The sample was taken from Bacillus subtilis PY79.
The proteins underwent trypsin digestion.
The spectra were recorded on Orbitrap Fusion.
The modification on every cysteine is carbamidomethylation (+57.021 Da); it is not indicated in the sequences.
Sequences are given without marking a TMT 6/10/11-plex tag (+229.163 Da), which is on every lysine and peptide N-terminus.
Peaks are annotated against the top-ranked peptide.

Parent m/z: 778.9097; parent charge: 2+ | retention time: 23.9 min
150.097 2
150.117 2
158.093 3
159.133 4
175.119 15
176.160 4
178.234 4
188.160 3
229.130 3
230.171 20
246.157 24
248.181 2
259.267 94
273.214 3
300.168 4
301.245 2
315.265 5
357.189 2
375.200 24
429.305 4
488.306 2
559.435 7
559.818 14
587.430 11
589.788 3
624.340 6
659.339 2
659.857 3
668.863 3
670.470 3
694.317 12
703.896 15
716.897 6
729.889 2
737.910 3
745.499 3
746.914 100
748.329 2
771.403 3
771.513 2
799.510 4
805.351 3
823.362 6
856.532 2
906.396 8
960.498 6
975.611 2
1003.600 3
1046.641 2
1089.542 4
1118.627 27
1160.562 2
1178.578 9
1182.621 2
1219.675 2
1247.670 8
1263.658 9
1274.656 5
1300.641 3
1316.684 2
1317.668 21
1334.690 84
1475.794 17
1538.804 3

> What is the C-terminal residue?
R, arginine.

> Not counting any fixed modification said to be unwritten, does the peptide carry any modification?
Yes, the peptide carries oxidation on M2.

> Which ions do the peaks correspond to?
{"175.12": "y1", "246.16": "y2", "375.20": "y3", "694.32": "y6", "823.36": "y7", "587.43": "b1", "1182.62": "b6", "158.09": "y1-NH3", "229.13": "y2-NH3", "357.19": "y3-H2O", "805.35": "y7-H2O", "906.40": "y8-CH4SO", "670.47": "b2-CH4SO", "799.51": "b3-CH4SO", "856.53": "b4-CH4SO", "1003.60": "b5-CH4SO", "1118.63": "b6-CH4SO", "1247.67": "b7-CH4SO", "559.44": "a1", "746.91": "p-CH4SO^2+", "230.17": "whole tag"}

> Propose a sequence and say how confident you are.
KM(+15.99)EGFDEAR
Posterior probability: 99%
Could also be: n/a